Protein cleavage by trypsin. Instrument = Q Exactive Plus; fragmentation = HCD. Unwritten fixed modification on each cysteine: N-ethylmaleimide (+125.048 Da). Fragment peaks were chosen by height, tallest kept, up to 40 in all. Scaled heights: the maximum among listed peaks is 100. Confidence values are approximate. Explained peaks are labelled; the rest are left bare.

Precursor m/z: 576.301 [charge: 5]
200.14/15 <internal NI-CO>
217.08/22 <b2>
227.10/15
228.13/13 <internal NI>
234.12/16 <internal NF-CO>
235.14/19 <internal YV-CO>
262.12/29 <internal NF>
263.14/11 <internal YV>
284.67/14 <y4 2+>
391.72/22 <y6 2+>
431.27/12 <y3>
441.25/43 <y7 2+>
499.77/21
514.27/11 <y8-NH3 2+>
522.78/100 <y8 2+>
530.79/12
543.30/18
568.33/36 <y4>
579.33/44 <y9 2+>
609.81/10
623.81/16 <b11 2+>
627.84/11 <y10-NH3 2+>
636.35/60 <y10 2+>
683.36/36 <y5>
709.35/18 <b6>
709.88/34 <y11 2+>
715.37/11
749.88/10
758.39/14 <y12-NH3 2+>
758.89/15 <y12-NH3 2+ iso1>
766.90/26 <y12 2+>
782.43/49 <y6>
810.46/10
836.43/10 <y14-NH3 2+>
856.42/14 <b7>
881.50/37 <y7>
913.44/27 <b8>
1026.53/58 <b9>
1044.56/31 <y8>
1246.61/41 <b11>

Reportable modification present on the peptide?
Modifications to report: none.

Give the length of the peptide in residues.
It contains 24 residues.

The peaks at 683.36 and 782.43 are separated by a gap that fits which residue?
The interval measures 99.07 and matches valine (V), residue mass 99.07.

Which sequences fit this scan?
SELEHLFGLYGVNFNIYVVDHQKR
Posterior probability: 99%

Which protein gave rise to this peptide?
Isoleucine--tRNA ligase, cytoplasmic (IleRS, Q8MSW0), residues 1145 to 1168.

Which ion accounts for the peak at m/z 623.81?
m/z 623.81 is due to b11 2+, that is, the first 11 residues (SELEHLFGLYG), charge 2+.

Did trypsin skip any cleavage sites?
1, C-terminal to K23.

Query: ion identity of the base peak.
For m/z 522.78, the assignment is y8 2+: the last 8 residues (YVVDHQKR), charge 2+.